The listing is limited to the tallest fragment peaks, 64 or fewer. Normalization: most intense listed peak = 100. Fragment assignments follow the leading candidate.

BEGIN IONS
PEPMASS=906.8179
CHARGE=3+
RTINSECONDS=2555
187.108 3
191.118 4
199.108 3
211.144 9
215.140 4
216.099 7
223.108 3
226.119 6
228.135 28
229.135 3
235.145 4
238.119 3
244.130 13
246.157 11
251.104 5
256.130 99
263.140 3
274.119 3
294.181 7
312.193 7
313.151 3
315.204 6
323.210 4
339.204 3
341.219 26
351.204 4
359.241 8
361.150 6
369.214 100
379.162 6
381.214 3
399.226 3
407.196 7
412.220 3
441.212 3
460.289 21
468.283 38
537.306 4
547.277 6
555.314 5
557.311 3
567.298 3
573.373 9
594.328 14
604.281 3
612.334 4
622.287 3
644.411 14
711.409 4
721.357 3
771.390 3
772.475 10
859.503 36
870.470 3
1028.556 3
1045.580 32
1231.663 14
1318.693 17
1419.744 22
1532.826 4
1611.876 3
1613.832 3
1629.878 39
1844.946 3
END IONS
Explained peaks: 369.214 = b3, 256.130 = b2, 1629.878 = y14, 468.283 = b4, 859.503 = y8, 1045.580 = y9, 228.135 = a2, 341.219 = a3, 1419.744 = y12, 460.289 = y4, 1318.693 = y11, 594.328 = b6-H2O, 1231.663 = y10, 644.411 = y6, 244.130 = int. VSG, 246.157 = y2, 772.475 = y7, 573.373 = y5, 211.144 = int. PI, 359.241 = y3, 312.193 = int. PIT, 216.099 = int. SQ, 407.196 = int. SGVY, 294.181 = int. PIT-H2O, 379.162 = int. YSQ, 226.119 = int. QP, 361.150 = int. YSQ-H2O, 251.104 = int. YS, 555.314 = b5, 537.306 = b5-H2O, 612.334 = b6, 711.409 = b7, 1532.826 = y13, 215.140 = int. IT, 235.145 = int. VY-CO, 351.204 = b3-H2O, 399.226 = int. PITS, 187.108 = int. VS, 313.151 = int. SQP, 870.470 = y15-H2O^2, 238.119 = b2-H2O, 339.204 = int. QPI, 223.108 = int. YS-CO, 263.140 = int. VY, 1611.876 = y14-H2O, 1028.556 = y9-NH3, 274.119 = int. SW, 771.390 = int. PITSWW
Ranking:
1. [Formyl]-NLIVSGVYSQPITSWWSQALTLAR: highly likely, 90%
PTMs: formylation on the N-terminus; Chemical formula: C125H192N32O36; Precursor error: +5.2 ppm; Matched intensity: 93%; Bond coverage: 19 of 23; Source protein: Putative Vitamin B12 transporter BtuB (NITMOv2_1830, A0A0K2GBC1); Observed mass: 2717.432 Da

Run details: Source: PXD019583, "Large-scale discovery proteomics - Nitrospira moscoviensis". The biological material was derived from Nitrospira moscoviensis. Sample details: strain: M-1; genome: NZ_CP011801.1; material: cells; medium: NOB mineral salts medium with nitrite; setting: membrane bioreactor, steady state; extract: membrane protein fraction (DDM solubilised). Digestion enzyme: trypsin. Instrument | Q Exactive.